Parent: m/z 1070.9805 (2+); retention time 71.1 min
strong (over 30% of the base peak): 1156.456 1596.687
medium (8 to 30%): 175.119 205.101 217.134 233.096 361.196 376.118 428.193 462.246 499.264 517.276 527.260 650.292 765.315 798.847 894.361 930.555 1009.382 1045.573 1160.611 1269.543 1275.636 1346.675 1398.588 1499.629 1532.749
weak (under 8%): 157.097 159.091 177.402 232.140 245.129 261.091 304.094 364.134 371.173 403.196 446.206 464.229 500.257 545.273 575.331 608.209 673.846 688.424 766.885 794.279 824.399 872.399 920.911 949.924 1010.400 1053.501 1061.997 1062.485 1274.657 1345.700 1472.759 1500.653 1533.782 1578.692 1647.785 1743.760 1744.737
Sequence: VGSGPFPTELFDEDGETMGR
Certainty: 99%
Also possible: none found
Chemical formula: C92H137N23O34S
Precursor mass error: +2.1 ppm
Intensity explained: 60%
Bonds covered: 15 of 19
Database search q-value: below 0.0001
Protein: Adenylosuccinate synthetase (purA, A0A1H4Q290)
Position in protein: 273-292
Precursor neutral mass: 2139.946 Da
Stretches of unproven order: V1-G2, S3-G4, G15-E16, T17-M18
Fragment ions:
m/z 157.097: b2
m/z 175.119: y1
m/z 205.101: int TM-CO
m/z 217.134: int PF-CO
m/z 232.140: y2
m/z 233.096: int TM
m/z 245.129: int PF
m/z 464.229: y4
m/z 517.276: a6
m/z 527.260: b6-H2O
m/z 545.273: b6
m/z 650.292: y6
m/z 765.315: y7
m/z 798.847: y14^2+
m/z 894.361: y8
m/z 920.911: y16^2+
m/z 1009.382: y9
m/z 1156.456: y10
m/z 1269.543: y11
m/z 1398.588: y12
m/z 1499.629: y13
m/z 1578.692: y14-H2O
m/z 1596.687: y14
m/z 1743.760: y15

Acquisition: Origin (species): Maribacter sp. MAR_2009_72. Sample conditions: strain: MAR_2009_72 (DSM 29384); material: cells; medium: HaHa_100V with 0.3 g/L casamino acids; treatment: galactose; dose: 2 g/L; time: harvest at OD600 0.25. Digested with trypsin. Mass spectrometer: Q Exactive HF. Fragmentation method: HCD.